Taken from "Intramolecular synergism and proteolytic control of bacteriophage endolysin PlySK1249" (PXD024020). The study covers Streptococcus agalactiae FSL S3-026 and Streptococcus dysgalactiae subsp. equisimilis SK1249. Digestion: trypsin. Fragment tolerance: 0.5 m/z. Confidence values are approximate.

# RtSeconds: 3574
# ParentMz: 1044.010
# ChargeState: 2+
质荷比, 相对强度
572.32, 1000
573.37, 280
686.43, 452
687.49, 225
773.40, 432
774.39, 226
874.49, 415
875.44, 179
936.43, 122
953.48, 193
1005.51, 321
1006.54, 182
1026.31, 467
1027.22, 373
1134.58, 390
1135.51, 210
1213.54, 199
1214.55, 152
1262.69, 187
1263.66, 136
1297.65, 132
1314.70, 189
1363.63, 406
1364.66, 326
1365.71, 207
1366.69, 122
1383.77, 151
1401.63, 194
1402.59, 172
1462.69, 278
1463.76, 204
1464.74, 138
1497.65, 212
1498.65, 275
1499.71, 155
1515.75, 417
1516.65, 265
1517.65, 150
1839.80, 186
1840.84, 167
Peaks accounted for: 572.32 [y5], 573.37 [y5+i], 686.43 [y6], 687.49 [y6+i], 773.40 [y7], 774.39 [y7+i], 874.49 [y8], 875.44 [y8+i], 936.43 [b8-NH3], 953.48 [b8], 1005.51 [y9], 1006.54 [y9+i], 1134.58 [y10], 1135.51 [y10+i], 1213.54 [b10], 1214.55 [b10+i], 1262.69 [y11], 1263.66 [y11+i], 1297.65 [b11-NH3], 1314.70 [b11], 1363.63 [y12], 1364.66 [y12+i], 1401.63 [b12], 1402.59 [b12+i], 1462.69 [y13], 1463.76 [y13+i], 1497.65 [b13-H2O], 1498.65 [b13-NH3], 1499.71 [b13-NH3+i], 1515.75 [b13], 1516.65 [b13+i], 1839.80 [b16], 1840.84 [b16+i]
Proposed sequence: LFNSYVTQEMTSNPNLTK 0.99
Modified residues: none
Calculated monoisotopic mass: 2086.0041 Da
Intensity explained: 85%
Bond coverage: 10 of 17